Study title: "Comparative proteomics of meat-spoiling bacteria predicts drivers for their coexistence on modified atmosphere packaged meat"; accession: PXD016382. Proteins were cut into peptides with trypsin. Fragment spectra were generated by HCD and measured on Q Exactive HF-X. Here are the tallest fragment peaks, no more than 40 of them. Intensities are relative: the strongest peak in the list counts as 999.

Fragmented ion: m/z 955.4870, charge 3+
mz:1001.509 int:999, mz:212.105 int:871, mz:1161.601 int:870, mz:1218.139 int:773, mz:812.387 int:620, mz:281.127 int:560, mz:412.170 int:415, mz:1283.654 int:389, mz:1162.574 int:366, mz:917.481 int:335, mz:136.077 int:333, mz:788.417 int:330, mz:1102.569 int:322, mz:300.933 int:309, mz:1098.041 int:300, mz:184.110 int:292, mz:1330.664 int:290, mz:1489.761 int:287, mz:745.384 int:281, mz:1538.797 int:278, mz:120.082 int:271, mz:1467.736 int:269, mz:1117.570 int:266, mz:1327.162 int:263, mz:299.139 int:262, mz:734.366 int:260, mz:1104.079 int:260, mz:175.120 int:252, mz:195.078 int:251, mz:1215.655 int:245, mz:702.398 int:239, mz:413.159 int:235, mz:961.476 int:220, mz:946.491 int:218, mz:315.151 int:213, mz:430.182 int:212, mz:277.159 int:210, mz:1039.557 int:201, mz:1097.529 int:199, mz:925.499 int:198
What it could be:
- NPSMIDEEVIVVAHDLTPSDTAQLNR (confidence 0.99)
PTMs: none
Formula: C121H198N34O44S
Error: +12.9 ppm
Bonds covered: 14 of 25
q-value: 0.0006
Specificity: one end was not made by the enzyme
Residues whose order the peaks leave open: N1-P2, E8-V9, I10-A13, P18-D20, T21-N25
Fragment ions: y1 (175.120); y6 (702.398); y9 (1001.509); y10 (1102.569); y11 (1215.655); y12 (1330.664); y13 (1467.736); y13(2+) (734.366); y17(2+) (925.499); y19(2+) (1039.557); y20(2+) (1104.079); y21(2+) (1161.601); y22(2+) (1218.139); y23(2+) (1283.654); y24(2+) (1327.162); b2 (212.105); b3 (299.139); b4 (430.182); b2-NH3 (195.078); b3-H2O (281.127); b4-H2O (412.170); b4-NH3 (413.159); a2 (184.110)